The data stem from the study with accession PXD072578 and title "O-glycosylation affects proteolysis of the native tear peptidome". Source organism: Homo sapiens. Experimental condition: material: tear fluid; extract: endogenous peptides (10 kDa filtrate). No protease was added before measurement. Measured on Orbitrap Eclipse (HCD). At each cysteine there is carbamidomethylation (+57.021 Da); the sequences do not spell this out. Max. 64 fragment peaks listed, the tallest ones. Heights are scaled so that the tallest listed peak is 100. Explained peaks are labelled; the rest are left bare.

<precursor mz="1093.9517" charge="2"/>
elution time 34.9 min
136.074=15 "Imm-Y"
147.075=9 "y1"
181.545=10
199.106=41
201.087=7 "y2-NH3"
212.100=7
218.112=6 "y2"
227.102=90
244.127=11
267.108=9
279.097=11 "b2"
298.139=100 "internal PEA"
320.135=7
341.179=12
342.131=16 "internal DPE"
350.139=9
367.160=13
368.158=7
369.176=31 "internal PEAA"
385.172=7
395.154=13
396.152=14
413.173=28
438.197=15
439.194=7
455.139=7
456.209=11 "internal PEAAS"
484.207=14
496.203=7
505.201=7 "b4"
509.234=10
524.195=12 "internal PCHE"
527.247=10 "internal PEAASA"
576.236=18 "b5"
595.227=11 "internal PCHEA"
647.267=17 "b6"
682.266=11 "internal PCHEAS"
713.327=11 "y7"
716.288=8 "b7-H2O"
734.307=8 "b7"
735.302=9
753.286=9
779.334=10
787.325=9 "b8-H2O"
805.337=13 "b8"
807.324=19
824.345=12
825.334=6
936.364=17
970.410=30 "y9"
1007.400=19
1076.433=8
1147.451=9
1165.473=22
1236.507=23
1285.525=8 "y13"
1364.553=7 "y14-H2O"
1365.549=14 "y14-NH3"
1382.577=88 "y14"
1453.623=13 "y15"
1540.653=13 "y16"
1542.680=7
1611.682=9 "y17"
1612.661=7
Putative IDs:
1. YDPEAASAPGSGNPCHEASAAQ, probability 99%
Formula: C89H131N27O36S | Theoretical neutral mass: 2185.8971 Da | Precursor mass error: -3.8 ppm | Explained intensity: 51% | Cleavages seen: 11 of 21 | Observed mass: 2185.889 Da | Residues whose order the peaks leave open: Y1-D2, P3-E4, G10-N13, P14-C15, H16-A20